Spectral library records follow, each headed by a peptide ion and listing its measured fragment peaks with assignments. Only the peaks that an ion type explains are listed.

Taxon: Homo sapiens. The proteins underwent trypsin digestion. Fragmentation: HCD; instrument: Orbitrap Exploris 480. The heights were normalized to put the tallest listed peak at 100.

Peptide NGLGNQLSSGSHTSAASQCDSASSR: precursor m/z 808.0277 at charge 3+
(143.1178 9%) internal GL-CO
(144.0767 24%) a2
(171.1126 7%) internal GL
(172.0716 100%) b2
(175.1191 18%) y1
(243.1095 8%) internal NQ
(262.1511 7%) y2
(267.1450 7%) b3-H2O
(268.1277 15%) b3-NH3
(285.1551 59%) b3
(300.1309 16%) internal GNQ
(342.1769 7%) b4
(349.1806 7%) y3
(413.2138 7%) internal LGNQ
(420.2209 7%) y4
(439.1926 9%) b5-NH3
(507.2520 46%) y5
(567.2566 14%) b6-NH3
(622.2775 10%) y6
(704.2976 15%) y14²⁺
(725.2844 35%) y7
(819.8404 22%) y17²⁺
(853.3412 15%) y8
(854.3524 24%) y18-H2O²⁺
(854.8425 16%) y18-NH3²⁺
(863.3594 61%) y18²⁺
(919.9020 39%) y19²⁺
(940.3757 52%) y9
(975.4180 23%) y20-NH3²⁺
(983.9310 10%) y20²⁺
(1011.4091 45%) y10
(1040.9458 15%) y21²⁺
(1060.4613 17%) y22-H2O²⁺
(1060.9546 25%) y22-NH3²⁺
(1069.4644 65%) y22²⁺
(1082.4506 26%) y11
(1169.4861 51%) y12
(1270.5297 37%) y13
(1407.5856 11%) y14
(1551.6439 6%) y16
(1725.7098 10%) y18
Estimated confidence: very high, 99%